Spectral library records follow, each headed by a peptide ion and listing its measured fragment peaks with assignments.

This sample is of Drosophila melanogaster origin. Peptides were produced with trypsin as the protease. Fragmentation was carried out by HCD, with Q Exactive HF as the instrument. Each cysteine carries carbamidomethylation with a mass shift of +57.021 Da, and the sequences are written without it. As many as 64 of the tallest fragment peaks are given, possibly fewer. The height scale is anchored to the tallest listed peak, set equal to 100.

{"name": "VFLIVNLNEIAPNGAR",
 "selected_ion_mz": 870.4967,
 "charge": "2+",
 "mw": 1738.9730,
 "peaks": [[120.081, 47, "F immonium"], [126.184, 8], [129.102, 13], [129.722, 5], [136.076, 50], [147.112, 6], [154.240, 6], [154.253, 7], [157.096, 10], [159.092, 9], [175.119, 20, "y1"], [184.532, 6], [185.055, 5], [185.091, 7], [199.179, 13, "int. LI-CO"], [201.122, 8], [203.720, 6], [219.149, 46, "a2"], [227.175, 8, "int. LI"], [233.671, 6], [244.093, 10, "int. NE"], [247.144, 100, "b2"], [261.158, 8, "int. FL"], [273.977, 6], [274.260, 10], [302.760, 8], [303.174, 9, "y3"], [315.206, 5], [326.244, 6, "int. LIV"], [346.212, 6], [360.188, 6], [360.229, 96, "b3"], [374.244, 6, "int. FLI"], [390.115, 6], [415.699, 21], [443.281, 5], [445.316, 12, "a4"], [473.311, 26, "b4"], [514.272, 76, "y5"], [585.311, 58, "y6"], [696.789, 5], [698.396, 37, "y7"], [759.360, 10], [788.469, 7], [789.450, 6], [827.432, 29, "y8"], [883.407, 9], [941.480, 72, "y9"], [947.407, 11], [982.481, 7], [991.546, 6], [1054.563, 28, "y10"], [1076.533, 6], [1151.588, 8, "y11-NH3"], [1168.611, 91, "y11"], [1250.652, 8, "y12-NH3"], [1267.675, 84, "y12"], [1331.611, 10], [1380.742, 31, "y13"], [1381.767, 11], [1493.855, 11, "y14"], [1498.746, 7], [1662.524, 8], [1662.950, 9]]}
ID confidence: 99%

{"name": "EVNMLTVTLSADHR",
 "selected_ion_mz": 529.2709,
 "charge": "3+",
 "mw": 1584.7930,
 "peaks": [[110.072, 19, "H immonium"], [120.081, 11], [129.103, 7], [133.061, 8], [136.076, 7], [141.103, 7], [147.113, 3], [158.093, 3, "y1-NH3"], [169.134, 3], [173.129, 9], [175.119, 30, "y1"], [183.113, 18], [187.071, 7], [187.144, 7], [197.129, 8], [199.181, 79], [199.202, 3], [201.124, 23, "a2"], [211.107, 5, "b2-H2O"], [215.139, 7], [216.098, 7], [227.067, 3], [227.175, 32], [229.119, 7, "b2"], [244.093, 24], [275.125, 6], [288.202, 22], [289.162, 21], [297.155, 3], [312.180, 23, "y2"], [324.147, 3], [325.151, 14, "b3-H2O"], [342.205, 10], [349.683, 6, "y6++"], [357.176, 17], [359.228, 5], [417.247, 17], [418.201, 3], [437.229, 7], [458.203, 6], [470.262, 8], [475.226, 79], [576.259, 7], [585.272, 13, "y5"], [586.284, 3], [588.310, 40], [594.266, 8], [608.793, 3], [617.349, 3], [653.420, 3], [698.354, 11, "y6"], [699.348, 15], [716.368, 30], [730.441, 3], [757.363, 26], [799.409, 19, "y7"], [814.362, 3], [831.393, 100], [841.418, 6], [942.478, 12], [944.466, 16], [945.482, 6], [999.527, 3, "y9"], [1079.526, 16]]}
ID confidence: 99%

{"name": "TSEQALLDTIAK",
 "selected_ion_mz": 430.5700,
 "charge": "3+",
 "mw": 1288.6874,
 "peaks": [[98.978, 5], [98.985, 100], [101.071, 10, "Q immonium"], [120.081, 4], [129.066, 10], [129.102, 26, "y1-H2O"], [130.086, 12, "y1-NH3"], [147.113, 18, "y1"], [157.134, 4], [161.092, 5, "a2"], [171.077, 9, "b2-H2O"], [187.145, 30, "int. TI-CO"], [189.087, 17, "b2"], [199.072, 11, "int. SE-H2O"], [199.180, 5], [200.103, 5, "int. QA"], [200.140, 10, "y2-H2O"], [201.124, 12, "y2-NH3"], [207.159, 10], [208.953, 37], [210.950, 16], [215.139, 11, "int. TI"], [216.123, 11], [217.083, 21, "int. SE"], [218.150, 55, "y2"], [220.275, 33], [229.119, 11, "int. LD"], [240.099, 17, "int. EQ-H2O"], [243.134, 11], [245.094, 4], [246.098, 5], [258.108, 16, "int. EQ"], [300.120, 11, "b3-H2O"], [311.134, 5, "int. EQA-H2O"], [312.156, 35, "int. LDT-H2O"], [318.129, 4, "b3"], [320.919, 8], [327.129, 4, "int. SEQ-H2O"], [329.146, 4, "int. EQA"], [330.167, 30, "int. LDT"], [331.231, 17, "y3"], [342.200, 5, "int. LLD"], [345.140, 12, "int. SEQ"], [359.028, 4], [360.028, 17], [361.026, 13], [398.163, 4], [401.204, 9, "int. DTIA"], [428.181, 7, "b4-H2O"], [432.282, 37, "y4"], [446.189, 27, "b4"], [472.205, 5], [481.205, 11], [482.193, 10], [499.214, 22, "b5-H2O"], [500.201, 5, "b5-NH3"], [517.225, 37, "b5"], [529.295, 9, "y5-H2O"], [547.308, 63, "y5"], [612.299, 5, "b6-H2O"], [642.389, 4], [645.356, 9, "p++"], [660.392, 71, "y6"], [773.477, 10, "y7"]]}
ID confidence: 99%